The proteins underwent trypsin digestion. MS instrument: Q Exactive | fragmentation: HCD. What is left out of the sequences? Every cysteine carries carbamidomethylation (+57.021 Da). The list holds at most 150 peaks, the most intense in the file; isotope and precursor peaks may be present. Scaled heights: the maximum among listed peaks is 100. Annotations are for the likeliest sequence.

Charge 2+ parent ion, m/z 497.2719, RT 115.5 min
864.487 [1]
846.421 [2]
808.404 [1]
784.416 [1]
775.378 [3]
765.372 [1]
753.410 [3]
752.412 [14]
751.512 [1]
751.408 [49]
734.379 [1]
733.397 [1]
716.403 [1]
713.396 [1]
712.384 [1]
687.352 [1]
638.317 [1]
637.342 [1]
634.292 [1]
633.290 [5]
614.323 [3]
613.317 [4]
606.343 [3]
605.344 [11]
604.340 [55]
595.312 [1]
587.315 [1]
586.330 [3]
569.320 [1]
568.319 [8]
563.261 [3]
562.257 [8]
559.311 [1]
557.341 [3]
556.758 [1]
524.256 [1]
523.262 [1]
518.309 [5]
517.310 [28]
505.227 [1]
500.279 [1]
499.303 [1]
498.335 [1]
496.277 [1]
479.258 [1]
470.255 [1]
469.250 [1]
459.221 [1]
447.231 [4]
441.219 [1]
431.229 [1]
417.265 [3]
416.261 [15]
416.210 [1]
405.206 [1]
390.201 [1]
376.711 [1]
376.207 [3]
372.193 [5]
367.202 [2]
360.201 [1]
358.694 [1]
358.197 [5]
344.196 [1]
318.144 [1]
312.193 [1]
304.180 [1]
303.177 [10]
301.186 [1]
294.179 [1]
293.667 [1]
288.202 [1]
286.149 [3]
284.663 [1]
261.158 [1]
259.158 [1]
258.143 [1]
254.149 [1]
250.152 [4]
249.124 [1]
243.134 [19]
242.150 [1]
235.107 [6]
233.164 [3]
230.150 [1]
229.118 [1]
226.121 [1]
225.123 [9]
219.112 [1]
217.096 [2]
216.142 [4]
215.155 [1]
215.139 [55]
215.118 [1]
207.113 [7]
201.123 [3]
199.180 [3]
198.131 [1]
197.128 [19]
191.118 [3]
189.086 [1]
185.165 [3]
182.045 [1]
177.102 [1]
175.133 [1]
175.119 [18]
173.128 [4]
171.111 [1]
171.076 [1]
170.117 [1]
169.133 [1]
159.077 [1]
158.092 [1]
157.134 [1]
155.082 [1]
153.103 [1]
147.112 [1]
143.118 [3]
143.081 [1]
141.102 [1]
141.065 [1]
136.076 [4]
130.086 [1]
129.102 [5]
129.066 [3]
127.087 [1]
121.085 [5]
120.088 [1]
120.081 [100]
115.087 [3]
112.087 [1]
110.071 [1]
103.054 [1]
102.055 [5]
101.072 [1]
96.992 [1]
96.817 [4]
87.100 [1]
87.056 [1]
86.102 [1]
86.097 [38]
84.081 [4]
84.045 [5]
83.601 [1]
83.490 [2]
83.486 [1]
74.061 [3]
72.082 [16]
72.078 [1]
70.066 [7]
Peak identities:
175.119 y1 +R
303.177 y2 +Q
416.261 y3 +L
517.310 y4 +T
259.158 y4^2
604.340 y5 +S
751.408 y6 +F
376.207 y6^2
864.487 y7 +L
243.134 b2 +EL
390.201 b3 +F
158.092 y1-NH3
286.149 y2-NH3
499.303 y4-H2O
500.279 y4-NH3
250.152 y4-H2O^2
586.330 y5-H2O
587.315 y5-NH3
293.667 y5-H2O^2
733.397 y6-H2O
734.379 y6-NH3
367.202 y6-H2O^2
225.123 b2-H2O
372.193 b3-H2O
459.221 b4-H2O
102.055 a1
215.139 a2
171.076 int. ST-H2O
189.086 int. ST
207.113 int. FS-CO
217.096 int. FS-H2O
233.164 int. LF-CO
235.107 int. FS
242.150 int. LQ
261.158 int. LF
74.061 imm. T
84.045 imm. E-H2O
86.097 imm. L/I
101.072 imm. Q
112.087 imm. R-NH3
120.081 imm. F
87.100 imm. L/I M+1
121.085 imm. F M+1
216.142 a2 M+1
304.180 y2 M+1
376.711 y6^2 M+1
417.265 y3 M+1
518.309 y4 M+1
605.344 y5 M+1
606.343 y5 M+2
752.412 y6 M+1
753.410 y6 M+2
Possible identities: {"ELFSTLQR": "99%"}
Formula: C44H72N12O14; Explained intensity: 72%; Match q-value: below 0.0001; Order not fixed by the main ion series: none